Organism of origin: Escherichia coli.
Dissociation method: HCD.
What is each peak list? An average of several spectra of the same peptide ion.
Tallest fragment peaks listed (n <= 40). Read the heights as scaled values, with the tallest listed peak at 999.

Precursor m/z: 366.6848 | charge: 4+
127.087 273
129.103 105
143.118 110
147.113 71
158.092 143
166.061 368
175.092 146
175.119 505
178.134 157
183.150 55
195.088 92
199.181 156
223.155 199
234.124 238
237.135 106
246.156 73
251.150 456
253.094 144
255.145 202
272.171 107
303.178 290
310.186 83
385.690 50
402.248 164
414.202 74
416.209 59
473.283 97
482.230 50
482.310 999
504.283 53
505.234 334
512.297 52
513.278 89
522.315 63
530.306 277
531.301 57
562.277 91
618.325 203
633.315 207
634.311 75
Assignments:
| m/z | ion |
|---|---|
| 143.118 | a2 |
| 158.092 | y1-NH3 |
| 175.119 | y1 |
| 246.156 | y2 |
| 303.178 | y3 |
| 385.690 | y7^2 |
| 402.248 | y4 |
| 414.202 | y8^2 |
| 416.209 | b8^2 |
| 562.277 | y5 |
| 633.315 | y6 |
| 634.311 | y6 iso1 |
Peptide candidates: {"AVHTDIGHAC(cam)VGAR": "99%"}
Molecular formula: C60H98N22O19S; Calculated monoisotopic mass: 1462.7099 Da; Share of listed intensity explained: 26%